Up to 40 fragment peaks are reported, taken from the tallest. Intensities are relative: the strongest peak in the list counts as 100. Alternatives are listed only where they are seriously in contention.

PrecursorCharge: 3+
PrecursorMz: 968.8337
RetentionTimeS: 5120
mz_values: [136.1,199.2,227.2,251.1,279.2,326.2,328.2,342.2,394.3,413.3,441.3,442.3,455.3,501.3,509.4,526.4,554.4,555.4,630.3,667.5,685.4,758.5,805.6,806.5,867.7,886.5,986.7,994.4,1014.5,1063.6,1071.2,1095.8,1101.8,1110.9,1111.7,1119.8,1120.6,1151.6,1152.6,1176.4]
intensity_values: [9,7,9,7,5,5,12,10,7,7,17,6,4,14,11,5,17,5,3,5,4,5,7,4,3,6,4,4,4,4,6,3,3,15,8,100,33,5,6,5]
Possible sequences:
#1 ILDVLIPPAKN[+0.9840]NWGQTEQQQEPSAAR - low, 45%
#2 ILDVLIPPAKNN[+0.9840]WGQTEQQQEPSAAR - very low, 30%
#3 ILDVLIPPAKNNWGQ[+0.9840]TEQQQEPSAAR - very low, 10%
#4 another sequence or form - very low, 15%
Peak assignments for the leading candidate:
199.2 a2
227.2 b2
251.1 y5^2
342.2 b3
413.3 a4
441.3 b4
442.3 b4+i
501.3 y5
526.4 a5
554.4 b5
555.4 b5+i
630.3 y6
667.5 b6
886.5 y8
1014.5 y9
1071.2 y19^2
1110.9 y20-18^2 or y20-17^2
1119.8 y20^2
1176.4 y21^2

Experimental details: Proteins were digested with trypsin. Mass spectrometer: Orbitrap Fusion. Fragmentation method: HCD. Expect fragment mass errors of up to 0.5 m/z.